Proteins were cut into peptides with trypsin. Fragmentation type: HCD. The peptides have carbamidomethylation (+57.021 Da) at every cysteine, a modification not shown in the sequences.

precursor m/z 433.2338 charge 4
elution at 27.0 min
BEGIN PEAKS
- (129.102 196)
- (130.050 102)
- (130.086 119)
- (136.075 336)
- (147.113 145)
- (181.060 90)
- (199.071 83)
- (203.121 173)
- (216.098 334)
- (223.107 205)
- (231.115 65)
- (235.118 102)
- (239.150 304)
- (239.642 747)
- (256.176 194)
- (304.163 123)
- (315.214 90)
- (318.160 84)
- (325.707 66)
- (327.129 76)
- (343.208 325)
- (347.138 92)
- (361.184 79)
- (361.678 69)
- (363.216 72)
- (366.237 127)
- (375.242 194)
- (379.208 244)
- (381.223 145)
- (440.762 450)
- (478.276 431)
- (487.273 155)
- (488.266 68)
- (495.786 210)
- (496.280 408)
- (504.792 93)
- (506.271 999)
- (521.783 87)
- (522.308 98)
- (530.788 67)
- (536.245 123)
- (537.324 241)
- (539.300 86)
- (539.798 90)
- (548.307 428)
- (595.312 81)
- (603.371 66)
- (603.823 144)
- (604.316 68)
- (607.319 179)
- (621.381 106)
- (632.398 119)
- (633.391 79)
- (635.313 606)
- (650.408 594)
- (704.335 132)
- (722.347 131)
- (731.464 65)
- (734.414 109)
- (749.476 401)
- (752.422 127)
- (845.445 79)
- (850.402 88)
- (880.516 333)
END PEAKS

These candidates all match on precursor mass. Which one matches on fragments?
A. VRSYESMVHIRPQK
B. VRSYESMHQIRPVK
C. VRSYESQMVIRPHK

C - VRSYESQMVIRPHK. Matched b and y fragment ions: 10 for A, 10 for B and 19 for C.

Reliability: 99%
Assignments:
* 147.11 = y1+
* 381.22 = y3+
* 537.32 = y4+
* 650.41 = y5+
* 325.71 = y5++
* 749.48 = y6+
* 375.24 = y6++
* 880.52 = y7+
* 440.76 = y7++
* 504.79 = y8++
* 548.31 = y9++
* 256.18 = b2+
* 343.21 = b3+
* 506.27 = b4+
* 635.31 = b5+
* 318.16 = b5++
* 722.35 = b6+
* 361.68 = b6++
* 850.40 = b7+
* 129.10 = y1-H2O+
* 130.09 = y1-NH3+
* 363.22 = y3-H2O+
* 496.28 = y8-NH3++
* 539.30 = y9-H2O++
* 539.80 = y9-NH3++
* 603.82 = y10-H2O++
* 604.32 = y10-NH3++
* 239.15 = b2-NH3+
* 488.27 = b4-H2O+
* 704.34 = b6-H2O+
* 315.21 = a3+
* 478.28 = a4+
* 607.32 = a5+
* 203.12 = int MV-CO
* 216.10 = int SQ
* 231.12 = int MV
* 235.12 = int PH
* 347.14 = int SQM
* 536.25 = int RSYE
* 136.08 = imm Y